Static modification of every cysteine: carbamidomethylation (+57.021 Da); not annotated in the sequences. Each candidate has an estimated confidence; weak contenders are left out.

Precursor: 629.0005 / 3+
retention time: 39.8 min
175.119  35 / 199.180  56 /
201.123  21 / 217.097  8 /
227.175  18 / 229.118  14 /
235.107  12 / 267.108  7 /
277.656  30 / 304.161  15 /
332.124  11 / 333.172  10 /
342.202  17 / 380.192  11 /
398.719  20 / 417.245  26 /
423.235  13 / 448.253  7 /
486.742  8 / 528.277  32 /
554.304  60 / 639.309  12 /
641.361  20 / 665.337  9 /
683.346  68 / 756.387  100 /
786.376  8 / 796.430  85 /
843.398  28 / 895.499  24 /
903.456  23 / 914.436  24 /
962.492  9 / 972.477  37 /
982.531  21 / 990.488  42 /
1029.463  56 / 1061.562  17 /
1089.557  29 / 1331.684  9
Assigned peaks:
y1+ +R	175.119
y2+ +E	304.161
y3+ +I	417.245
y4+ +H	554.304
y4++	277.656
y5+ +E	683.346
y6+ +L	796.430
y6++	398.719
y7+ +V	895.499
y7++	448.253
y8+ +S	982.531
b4+	528.277
b5+ +I	641.361
b6+ +D	756.387
b7+ +F	903.456
b8+ +S	990.488
b9+ +V	1089.557
b11+ +LE	1331.684
y5-H2O+	665.337
y5-H2O++	333.172
b8-H2O+	972.477
b8-H2O++	486.742
a8+	962.492
a9+	1061.562
internal-ID-CO	201.123
internal-FS-H2O	217.097
internal-ID	229.118
internal-FS	235.107
internal-EH	267.108
internal-VLE	342.202
internal-LEH	380.192
Likeliest peptide: RLEEIDFSVLEHIER
ID confidence: 99%
Molecular formula: C83H133N23O27

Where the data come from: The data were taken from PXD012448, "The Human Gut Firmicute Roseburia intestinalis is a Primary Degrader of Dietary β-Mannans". Sample: Roseburia intestinalis L1-82. Mid-exponential cultures; bead-beating lysis, TCA precipitation, SDS-PAGE cut into five slices, in-gel tryptic digestion, C18 ZipTip desalting; nanoLC-MS/MS on Q Exactive; MaxQuant label-free quantification. The proteins underwent trypsin digestion. Instrument = Q Exactive; fragmentation = HCD.